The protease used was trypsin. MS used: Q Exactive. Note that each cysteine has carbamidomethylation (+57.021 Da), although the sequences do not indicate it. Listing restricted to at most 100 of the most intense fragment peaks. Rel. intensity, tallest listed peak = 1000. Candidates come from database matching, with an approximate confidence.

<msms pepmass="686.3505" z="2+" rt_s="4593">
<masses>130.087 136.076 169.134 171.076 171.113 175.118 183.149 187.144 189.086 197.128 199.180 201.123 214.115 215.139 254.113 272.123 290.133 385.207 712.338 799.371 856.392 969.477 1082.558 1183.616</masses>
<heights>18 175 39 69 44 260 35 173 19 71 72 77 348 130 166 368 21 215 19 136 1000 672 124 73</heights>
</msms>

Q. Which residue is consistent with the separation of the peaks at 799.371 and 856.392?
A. Measured gap 57.021 versus residue mass 57.021: a match to glycine (G).

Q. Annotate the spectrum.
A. 856.392: y7, 969.477: y8, 272.123: b3-H2O, 175.118: y1, 385.207: b4-H2O, 187.144: TL-CO internal, 799.371: y6, 215.139: TL internal, 1082.558: y9, 1183.616: y10, 197.128: TL-H2O internal, 171.076: b2-H2O, 171.113: LG internal, 290.133: b3, 712.338: y5, 189.086: b2

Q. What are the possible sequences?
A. STTLLGSFNFER (high, 99%)

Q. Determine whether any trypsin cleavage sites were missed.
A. None were missed.

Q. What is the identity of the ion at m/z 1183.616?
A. m/z 1183.616 corresponds to y10, i.e. the last 10 residues (TLLGSFNFER), charge 1+.

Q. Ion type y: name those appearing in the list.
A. y1, y5, y6, y7, y8, y9 and y10.

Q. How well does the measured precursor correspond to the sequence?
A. From the calculated m/z, 686.3488, an error of +2.5 ppm follows.